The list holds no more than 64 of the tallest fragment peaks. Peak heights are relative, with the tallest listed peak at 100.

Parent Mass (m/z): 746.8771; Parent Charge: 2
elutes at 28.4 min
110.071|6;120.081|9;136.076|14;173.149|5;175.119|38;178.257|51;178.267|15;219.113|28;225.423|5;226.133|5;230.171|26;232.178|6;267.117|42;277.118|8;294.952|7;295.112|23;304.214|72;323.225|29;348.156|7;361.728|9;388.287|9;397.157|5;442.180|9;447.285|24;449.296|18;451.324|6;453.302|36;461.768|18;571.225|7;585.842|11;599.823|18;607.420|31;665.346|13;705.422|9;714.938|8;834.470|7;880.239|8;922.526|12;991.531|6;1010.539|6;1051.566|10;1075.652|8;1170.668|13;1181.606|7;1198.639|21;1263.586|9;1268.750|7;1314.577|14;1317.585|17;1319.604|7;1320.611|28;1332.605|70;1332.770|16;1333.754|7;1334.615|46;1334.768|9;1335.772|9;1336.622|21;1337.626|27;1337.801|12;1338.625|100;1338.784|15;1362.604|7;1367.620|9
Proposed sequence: YMFEAEDK(+304.21)R
Match probability: 99%
Other contenders: none in contention
Formula: C60[13C]7H102N14[15N]2O20S; Precursor mass error: +2.9 ppm; Bonds covered: 6 of 8; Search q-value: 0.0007; Source protein: Titin (Ttn, A2ASS6); Taxon: Mus musculus; Observed mass: 1491.740 Da; Residues the ladder does not order: A5-D7
Explained peaks: F immonium at 120.08; Y immonium at 136.08; y1 at 175.12; a2 at 267.12; b2 at 295.11; FEA internal at 348.16; b3 at 442.18; y5++ at 461.77; b4 at 571.23; y7++ at 599.82; y2 at 607.42; y8++ at 665.35; y3-NH3 at 705.42; y4-NH3 at 834.47; y5 at 922.53; y6 at 1051.57; y7-NH3 at 1181.61; y7 at 1198.64

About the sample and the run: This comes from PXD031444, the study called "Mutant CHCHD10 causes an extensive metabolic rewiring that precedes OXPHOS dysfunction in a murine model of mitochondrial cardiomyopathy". Material from Mus musculus was analysed. The sample: material: heart. The protein sample was treated with trypsin for digestion. The instrument was Orbitrap Fusion Lumos, and the fragmentation method was HCD.